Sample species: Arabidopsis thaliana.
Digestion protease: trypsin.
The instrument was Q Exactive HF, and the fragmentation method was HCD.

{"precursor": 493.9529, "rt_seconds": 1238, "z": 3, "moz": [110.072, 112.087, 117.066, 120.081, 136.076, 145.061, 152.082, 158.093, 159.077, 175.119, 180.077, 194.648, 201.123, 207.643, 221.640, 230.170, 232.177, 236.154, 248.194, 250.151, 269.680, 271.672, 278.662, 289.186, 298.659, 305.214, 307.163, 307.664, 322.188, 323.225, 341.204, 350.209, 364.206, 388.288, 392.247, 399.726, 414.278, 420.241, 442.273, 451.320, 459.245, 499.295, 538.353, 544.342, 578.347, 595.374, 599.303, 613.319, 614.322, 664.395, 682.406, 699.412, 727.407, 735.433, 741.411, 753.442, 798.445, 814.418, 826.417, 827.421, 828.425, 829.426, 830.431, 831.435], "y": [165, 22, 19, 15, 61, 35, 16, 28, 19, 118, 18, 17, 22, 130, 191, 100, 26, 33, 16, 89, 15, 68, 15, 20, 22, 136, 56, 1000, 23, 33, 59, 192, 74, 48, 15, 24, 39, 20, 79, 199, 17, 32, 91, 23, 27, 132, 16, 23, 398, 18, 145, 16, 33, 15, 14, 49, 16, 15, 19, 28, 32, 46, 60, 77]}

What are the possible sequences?
#1 (tmtpro)-HGDIASGSK(tmtpro) - 99%

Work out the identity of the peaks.
451.32  y1
538.35  y2
269.68  y2++
595.37  y3
682.41  y4
753.44  y5
442.27  b1
221.64  b1++
499.30  b2
250.15  b2++
614.32  b3
307.66  b3++
727.41  b4
364.21  b4++
798.45  b5
399.73  b5++
578.35  y3-NH3
289.19  y3-H2O++
664.40  y4-H2O
735.43  y5-H2O
298.66  b3-H2O++
414.28  a1
699.41  a4
117.07  internal SG-CO
145.06  internal SG
159.08  internal AS
110.07  imm H
305.21  intact tag

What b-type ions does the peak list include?
b1, b2, b3, b4 and b5.

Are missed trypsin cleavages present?
There are none.